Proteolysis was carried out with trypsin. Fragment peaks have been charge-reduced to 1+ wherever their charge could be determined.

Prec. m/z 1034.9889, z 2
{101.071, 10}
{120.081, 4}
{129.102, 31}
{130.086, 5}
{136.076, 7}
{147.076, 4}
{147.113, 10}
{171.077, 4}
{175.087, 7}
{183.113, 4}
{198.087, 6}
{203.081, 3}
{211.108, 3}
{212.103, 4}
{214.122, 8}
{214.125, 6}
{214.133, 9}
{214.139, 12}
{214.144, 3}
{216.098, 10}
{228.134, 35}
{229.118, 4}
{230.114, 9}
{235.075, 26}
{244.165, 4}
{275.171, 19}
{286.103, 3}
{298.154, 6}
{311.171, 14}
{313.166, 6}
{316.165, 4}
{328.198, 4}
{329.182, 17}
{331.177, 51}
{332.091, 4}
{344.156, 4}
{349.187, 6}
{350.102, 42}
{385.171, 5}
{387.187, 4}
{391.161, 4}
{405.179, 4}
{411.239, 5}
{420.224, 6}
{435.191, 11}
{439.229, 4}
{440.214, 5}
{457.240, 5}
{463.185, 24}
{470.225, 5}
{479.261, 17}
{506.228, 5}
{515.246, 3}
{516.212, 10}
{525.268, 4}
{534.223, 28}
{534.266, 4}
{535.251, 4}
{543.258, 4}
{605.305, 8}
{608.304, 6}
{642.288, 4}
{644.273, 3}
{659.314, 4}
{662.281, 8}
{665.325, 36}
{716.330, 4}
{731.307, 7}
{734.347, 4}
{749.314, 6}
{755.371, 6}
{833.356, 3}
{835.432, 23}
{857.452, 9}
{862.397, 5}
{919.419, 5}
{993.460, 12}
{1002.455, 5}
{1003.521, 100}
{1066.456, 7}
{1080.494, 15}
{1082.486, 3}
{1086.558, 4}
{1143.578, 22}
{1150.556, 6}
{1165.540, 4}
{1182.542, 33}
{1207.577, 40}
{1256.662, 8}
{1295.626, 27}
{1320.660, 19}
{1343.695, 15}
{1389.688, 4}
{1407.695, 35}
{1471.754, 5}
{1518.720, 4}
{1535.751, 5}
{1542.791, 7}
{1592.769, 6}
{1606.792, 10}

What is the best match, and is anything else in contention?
{"M[Oxidation]SDLAQSLGM[Oxidation]PAGLGEGFKQ": "near certain"}

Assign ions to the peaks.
{"101.071": "imm. Q", "120.081": "imm. F", "147.076": "y1", "171.077": "b2-CH4SO", "198.087": "int QS-H2O", "216.098": "int QS", "228.134": "int GLG", "229.118": "int DL", "235.075": "b2", "275.171": "y2", "286.103": "b3-CH4SO", "311.171": "int QSL-H2O", "329.182": "int QSL", "332.091": "b3-H2O", "350.102": "b3", "387.187": "int SDLA", "391.161": "int GEGF", "405.179": "int SLGM[Oxidation]", "435.191": "a4", "463.185": "b4", "470.225": "b5-CH4SO", "479.261": "y4", "506.228": "a5", "516.212": "b5-H2O", "525.268": "int PAGLGE", "534.223": "b5", "608.304": "y5", "644.273": "b6-H2O", "662.281": "b6", "665.325": "y6", "731.307": "b7-H2O", "749.314": "b7", "835.432": "y8", "862.397": "b8", "919.419": "b9", "1002.455": "b10-CH4SO", "1003.521": "y10", "1066.456": "b10", "1086.558": "y11-CH4SO", "1143.578": "y12-CH4SO", "1150.556": "y11", "1207.577": "y12", "1256.662": "y13-CH4SO", "1320.660": "y13", "1343.695": "y14-CH4SO", "1389.688": "y14-H2O", "1407.695": "y14", "1471.754": "y15-CH4SO", "1518.720": "y15-NH3", "1535.751": "y15", "1542.791": "y16-CH4SO", "1606.792": "y16"}

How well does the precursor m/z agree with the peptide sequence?
m/z calculated: 1034.9875. Resulting error: +1.3 ppm.

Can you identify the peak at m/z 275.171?
That peak, m/z 275.171, is y2: the last 2 residues (KQ), charge 1+.

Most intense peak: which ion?
m/z: 1003.521 | Ion: y10 | Description: the last 10 residues (PAGLGEGFKQ), charge 1+